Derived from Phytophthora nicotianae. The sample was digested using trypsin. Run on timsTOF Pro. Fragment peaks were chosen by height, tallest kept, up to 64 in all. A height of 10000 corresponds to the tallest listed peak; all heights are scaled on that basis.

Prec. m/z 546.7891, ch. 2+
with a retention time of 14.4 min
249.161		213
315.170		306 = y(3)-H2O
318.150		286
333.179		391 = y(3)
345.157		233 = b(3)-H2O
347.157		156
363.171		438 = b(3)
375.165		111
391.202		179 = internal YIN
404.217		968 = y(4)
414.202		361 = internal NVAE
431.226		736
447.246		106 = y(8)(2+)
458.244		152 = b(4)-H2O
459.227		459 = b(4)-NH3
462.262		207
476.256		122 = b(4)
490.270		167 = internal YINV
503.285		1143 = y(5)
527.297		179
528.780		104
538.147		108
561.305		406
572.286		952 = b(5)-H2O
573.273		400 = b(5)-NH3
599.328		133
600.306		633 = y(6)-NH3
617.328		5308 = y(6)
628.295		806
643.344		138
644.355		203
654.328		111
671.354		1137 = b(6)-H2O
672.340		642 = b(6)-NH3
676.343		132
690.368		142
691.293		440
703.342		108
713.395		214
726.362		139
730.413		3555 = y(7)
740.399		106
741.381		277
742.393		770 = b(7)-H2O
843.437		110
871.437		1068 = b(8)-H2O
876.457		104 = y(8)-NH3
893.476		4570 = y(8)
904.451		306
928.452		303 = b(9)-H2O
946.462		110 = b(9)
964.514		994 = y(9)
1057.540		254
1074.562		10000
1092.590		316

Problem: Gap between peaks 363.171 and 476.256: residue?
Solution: It works out to 113.085, which fits leucine or isoleucine (L/I) (residue mass 113.084).

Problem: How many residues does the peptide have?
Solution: It contains 10 residues.

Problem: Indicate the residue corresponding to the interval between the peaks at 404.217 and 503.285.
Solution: The spacing comes out at 99.068. That corresponds to valine (V), residue mass 99.068.

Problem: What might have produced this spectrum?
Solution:
- QAYINVAEGK (prob. 99%)

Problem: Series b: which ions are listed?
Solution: b3, b4 and b9.

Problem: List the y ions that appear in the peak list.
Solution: y3, y4, y5, y6, y7, y8 and y9.